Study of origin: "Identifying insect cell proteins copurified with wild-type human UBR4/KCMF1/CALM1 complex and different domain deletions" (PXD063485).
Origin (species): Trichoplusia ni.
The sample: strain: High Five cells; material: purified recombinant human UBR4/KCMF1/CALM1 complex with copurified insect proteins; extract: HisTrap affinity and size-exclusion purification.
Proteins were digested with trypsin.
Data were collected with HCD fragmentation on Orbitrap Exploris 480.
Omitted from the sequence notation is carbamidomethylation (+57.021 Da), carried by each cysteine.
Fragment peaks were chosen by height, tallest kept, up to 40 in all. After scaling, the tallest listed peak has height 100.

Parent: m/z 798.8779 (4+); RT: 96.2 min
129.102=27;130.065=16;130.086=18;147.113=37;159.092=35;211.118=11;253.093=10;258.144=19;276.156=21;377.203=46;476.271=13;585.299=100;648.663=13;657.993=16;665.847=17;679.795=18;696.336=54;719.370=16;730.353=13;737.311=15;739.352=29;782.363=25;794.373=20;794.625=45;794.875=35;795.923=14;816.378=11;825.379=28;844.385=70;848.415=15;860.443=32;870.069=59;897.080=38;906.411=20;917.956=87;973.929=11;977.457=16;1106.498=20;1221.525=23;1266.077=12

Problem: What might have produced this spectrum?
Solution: ARLEDARNLYQFLEDHDEEEGWVTEK
Probability: 99%

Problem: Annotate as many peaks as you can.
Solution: [(129.102, "y1-H2O"), (130.086, "y1-NH3"), (147.113, "y1"), (159.092, "immonium W"), (211.118, "b2-NH3"), (253.093, "int. DH"), (258.144, "y2-H2O"), (276.156, "y2"), (377.203, "y3"), (476.271, "y4"), (585.299, "b5"), (657.993, "b16^3+"), (665.847, "b11^2+"), (679.795, "y11^2+"), (696.336, "b17^3+"), (719.370, "y6"), (737.311, "y12^2+"), (739.352, "b18^3+"), (782.363, "b19^3+"), (794.625, "p-NH3^4+"), (794.875, "p-NH3^4+ isotope"), (795.923, "b13^2+"), (825.379, "b20^3+"), (844.385, "b21^3+"), (848.415, "y7"), (860.443, "b14^2+"), (870.069, "y21^3+"), (906.411, "b22^3+"), (917.956, "b15^2+"), (977.457, "y8"), (1106.498, "y9"), (1221.525, "y10"), (1266.077, "b21^2+")]

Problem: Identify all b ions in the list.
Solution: b5, b11, b13, b14, b15, b16, b17, b18, b19, b20, b21 and b22.

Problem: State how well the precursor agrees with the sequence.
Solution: Calculation gives m/z 798.8772, hence an error of +0.9 ppm.

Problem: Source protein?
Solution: Spectrin beta chain, non-erythrocytic 1 isoform X1 (LOC113507246, A0A7E5WZP3), residues 640 to 665.

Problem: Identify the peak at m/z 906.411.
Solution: m/z 906.411 = b22^3+; the first 22 residues (ARLEDARNLYQFLEDHDEEEGW), charge 3+.